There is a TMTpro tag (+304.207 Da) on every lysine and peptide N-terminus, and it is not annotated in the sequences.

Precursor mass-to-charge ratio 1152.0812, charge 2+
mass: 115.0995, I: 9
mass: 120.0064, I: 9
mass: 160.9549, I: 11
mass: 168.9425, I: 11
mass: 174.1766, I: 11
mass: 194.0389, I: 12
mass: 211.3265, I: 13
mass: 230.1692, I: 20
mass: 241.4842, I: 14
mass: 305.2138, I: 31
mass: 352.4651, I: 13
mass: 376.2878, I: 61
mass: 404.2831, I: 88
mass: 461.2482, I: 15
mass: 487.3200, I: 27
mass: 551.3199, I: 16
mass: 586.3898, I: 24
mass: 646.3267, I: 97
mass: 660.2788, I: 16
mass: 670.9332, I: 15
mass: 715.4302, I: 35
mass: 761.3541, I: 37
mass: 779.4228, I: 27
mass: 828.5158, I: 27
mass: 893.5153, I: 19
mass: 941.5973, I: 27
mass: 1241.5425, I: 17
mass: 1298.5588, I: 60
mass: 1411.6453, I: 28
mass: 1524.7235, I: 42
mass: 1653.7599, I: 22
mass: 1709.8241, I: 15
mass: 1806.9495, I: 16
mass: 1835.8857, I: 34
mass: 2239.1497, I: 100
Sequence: VM[Oxidation]VELLGSYTEDNASQAR 0.99
Modifications: oxidation on M2
Explained intensity: 70%
Backbone bonds with an ion: 10 of 17
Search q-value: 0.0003
Precursor neutral mass: 2302.148 Da
Peaks accounted for: 461.25 is y4, 646.33 is y6 +NA, 761.35 is y7 +D, 1241.54 is y11, 1298.56 is y12 +G, 1411.65 is y13 +L, 1524.72 is y14 +L, 1653.76 is y15 +E, 404.28 is b1 +V, 551.32 is b2 +M[Oxidation], 779.42 is b4 +VE, 1835.89 is y17-64, 487.32 is b2-64, 586.39 is b3-64, 715.43 is b4-64, 828.52 is b5-64, 941.60 is b6-64, 376.29 is a1, 305.21 is cleaved tag

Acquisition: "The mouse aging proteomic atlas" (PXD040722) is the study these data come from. The sample was obtained from Mus musculus. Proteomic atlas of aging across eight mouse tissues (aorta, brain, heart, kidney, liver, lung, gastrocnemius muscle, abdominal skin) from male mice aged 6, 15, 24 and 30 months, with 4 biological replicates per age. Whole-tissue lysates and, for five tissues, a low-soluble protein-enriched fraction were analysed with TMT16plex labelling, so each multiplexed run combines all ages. Experimental condition: strain: C57BL/6J; genotype: wild type; mixed in run: ages 6, 15, 24 and 30 months. Digestion was done with trypsin. The data come from Orbitrap Fusion Lumos.